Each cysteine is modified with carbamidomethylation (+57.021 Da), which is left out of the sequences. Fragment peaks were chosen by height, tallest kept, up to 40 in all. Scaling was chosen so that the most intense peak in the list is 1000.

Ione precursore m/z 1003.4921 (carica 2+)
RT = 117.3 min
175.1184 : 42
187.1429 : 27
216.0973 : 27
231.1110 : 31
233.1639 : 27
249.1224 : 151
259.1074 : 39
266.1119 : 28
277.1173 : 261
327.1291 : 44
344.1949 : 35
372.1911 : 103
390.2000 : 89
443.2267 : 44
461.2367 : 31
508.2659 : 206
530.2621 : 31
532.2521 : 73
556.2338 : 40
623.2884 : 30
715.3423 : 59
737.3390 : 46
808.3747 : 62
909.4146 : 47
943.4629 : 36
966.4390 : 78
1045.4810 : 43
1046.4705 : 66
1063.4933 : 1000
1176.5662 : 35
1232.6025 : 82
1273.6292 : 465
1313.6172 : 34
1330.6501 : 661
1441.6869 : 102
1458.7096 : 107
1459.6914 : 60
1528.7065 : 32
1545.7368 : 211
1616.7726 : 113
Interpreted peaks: 175.1184 y1 +R; 508.2659 y3 +FW; 623.2884 y4 +D; 737.3390 y5 +N; 808.3747 y6 +A; 909.4146 y7 +T; 966.4390 y8 +G; 1063.4933 y9 +P; 532.2521 y9++; 1176.5662 y10 +L; 1273.6292 y11 +P; 1330.6501 y12 +G; 1458.7096 y13 +Q; 1545.7368 y14 +S; 1616.7726 y15 +A; 277.1173 b2 +EF; 390.2000 b3 +I; 461.2367 b4 +A; 1045.4810 y9-H2O; 1046.4705 y9-NH3; 1313.6172 y12-NH3; 1441.6869 y13-NH3; 1528.7065 y14-NH3; 259.1074 b2-H2O; 372.1911 b3-H2O; 443.2267 b4-H2O; 530.2621 b5-H2O; 715.3423 b7-H2O; 249.1224 a2; 216.0973 internal-SQ; 556.2338 internal-PGTAND
Best hit: EFIASQGPLPGTANDFWR
Assignment confidence: 0.99
Other candidates: none
Elemental formula: C92H132N24O27; Theoretical neutral mass: 2004.9694 Da; Precursor error: +0.1 ppm; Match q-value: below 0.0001; Observed mass: 2004.970 Da; Residues the ladder does not order: E1-F2, F16-W17

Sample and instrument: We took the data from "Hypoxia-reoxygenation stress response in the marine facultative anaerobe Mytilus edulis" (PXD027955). The biological material was derived from Mytilus edulis. Proteins were subjected to digestion with trypsin. What were the spectra measured on? Q Exactive.